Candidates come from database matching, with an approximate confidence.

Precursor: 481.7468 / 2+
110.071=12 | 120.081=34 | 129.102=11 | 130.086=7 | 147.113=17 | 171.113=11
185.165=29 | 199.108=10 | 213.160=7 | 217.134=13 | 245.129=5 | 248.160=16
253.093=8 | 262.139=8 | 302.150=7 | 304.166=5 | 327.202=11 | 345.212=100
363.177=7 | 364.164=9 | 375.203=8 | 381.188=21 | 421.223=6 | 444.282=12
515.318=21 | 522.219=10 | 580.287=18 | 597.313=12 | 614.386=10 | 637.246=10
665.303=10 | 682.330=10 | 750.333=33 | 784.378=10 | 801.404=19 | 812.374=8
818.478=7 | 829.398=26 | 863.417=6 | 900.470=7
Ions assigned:
- y6, 750.333
- a2, 185.165
- y1, 147.113
- y1-H2O, 129.102
- y4, 522.219
- y5, 637.246
- y2, 262.139
- b2, 213.160
- y1-NH3, 130.086
- y7, 863.417
Rank 1: VILDMEDK
Probability: 99%
Alternatives: none close
Modifications: none
Molecular formula: C41H71N9O15S
Monoisotopic mass: 961.4790 Da
Mass error: +0.0 ppm
Matched intensity: 23%
Neutral mass: 961.479 Da
Residues the ladder does not order: M5-E6

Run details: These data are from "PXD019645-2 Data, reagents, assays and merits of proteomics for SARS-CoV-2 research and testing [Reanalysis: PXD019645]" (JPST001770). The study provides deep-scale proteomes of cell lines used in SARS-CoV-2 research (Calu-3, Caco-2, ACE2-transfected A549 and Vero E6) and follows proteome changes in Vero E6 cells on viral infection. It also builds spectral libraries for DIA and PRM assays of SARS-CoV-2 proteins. For digestion, trypsin was used. Acquisition was done on Orbitrap Fusion Lumos.